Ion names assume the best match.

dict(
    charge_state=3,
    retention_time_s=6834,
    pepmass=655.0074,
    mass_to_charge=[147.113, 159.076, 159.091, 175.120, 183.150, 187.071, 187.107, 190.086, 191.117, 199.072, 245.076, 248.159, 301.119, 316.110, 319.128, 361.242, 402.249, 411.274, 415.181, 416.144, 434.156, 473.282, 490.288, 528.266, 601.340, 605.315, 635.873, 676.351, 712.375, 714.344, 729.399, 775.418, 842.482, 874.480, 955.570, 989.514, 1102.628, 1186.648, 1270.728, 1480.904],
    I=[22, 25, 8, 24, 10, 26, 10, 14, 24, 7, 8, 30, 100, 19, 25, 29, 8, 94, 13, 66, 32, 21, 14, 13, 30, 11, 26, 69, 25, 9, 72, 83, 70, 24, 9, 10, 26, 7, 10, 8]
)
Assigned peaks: 175.120 [y1], 402.249 [y3], 473.282 [y4], 601.340 [y5], 729.399 [y6], 842.482 [y7], 955.570 [y8], 1102.628 [y9], 187.071 [b2], 714.344 [b7], 712.375 [y6-NH3], 159.076 [a2]
First choice: DAQTANIM(+15.99)FLIQQANLR
Confidence: high
PTMs: oxidation on M8
Molecular formula: C84H139N25O27S
Precursor mass error: +0.5 ppm
Intensity explained: 31%
Neutral mass: 1962.000 Da
Order not fixed by the main ion series: D1-A2, Q3-I7, N15-L16

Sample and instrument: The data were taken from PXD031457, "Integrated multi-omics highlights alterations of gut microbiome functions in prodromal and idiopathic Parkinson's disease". The digesting enzyme was trypsin. Instrument used: Q Exactive HF.